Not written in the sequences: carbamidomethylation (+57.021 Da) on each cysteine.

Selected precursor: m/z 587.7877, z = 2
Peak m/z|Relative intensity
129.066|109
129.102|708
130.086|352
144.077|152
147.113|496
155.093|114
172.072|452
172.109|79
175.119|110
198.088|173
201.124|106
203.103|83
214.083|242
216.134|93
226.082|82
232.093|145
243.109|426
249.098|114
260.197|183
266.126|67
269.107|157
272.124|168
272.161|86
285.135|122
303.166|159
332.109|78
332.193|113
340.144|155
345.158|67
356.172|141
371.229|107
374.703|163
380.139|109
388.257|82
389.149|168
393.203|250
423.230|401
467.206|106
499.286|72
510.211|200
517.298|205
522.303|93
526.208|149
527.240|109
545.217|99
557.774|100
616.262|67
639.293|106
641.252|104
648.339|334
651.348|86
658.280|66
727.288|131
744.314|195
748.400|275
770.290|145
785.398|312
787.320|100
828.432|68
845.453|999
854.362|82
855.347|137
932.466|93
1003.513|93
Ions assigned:
* 147.113 = y1
* 260.197 = y2
* 388.257 = y3
* 517.298 = y4
* 648.339 = y5
* 785.398 = y6
* 393.203 = y6^2
* 932.466 = y7
* 1003.513 = y8
* 172.072 = b1
* 243.109 = b2
* 527.240 = b4
* 658.280 = b5
* 787.320 = b6
* 129.102 = y1-18
* 130.086 = y1-17
* 371.229 = y3-17
* 499.286 = y4-18
* 226.082 = b2-17
* 510.211 = b4-17
* 641.252 = b5-17
* 770.290 = b6-17
* 144.077 = a1
* 356.172 = internal AFH
* 389.149 = internal MEQ
* 526.208 = internal HMEQ
* 545.217 = internal FHME
Sequence: [Carbamyl]-QAFHMEQLK (favoured, 65%) / QNFHMEQLK (outside chance, 30%)
Different peptides fit this precursor.
Neutral mass: 1173.561 Da

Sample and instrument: Sample organism: Homo sapiens. Experimental condition: clinical group: histologically normal; time: adult; material: monocytes; extract: basic reversed-phase peptide fractionation; method: basic reversed-phase fractionation, LTQ Orbitrap Elite; fraction: 03. Enzyme: trypsin. The peptide ions were fragmented by HCD.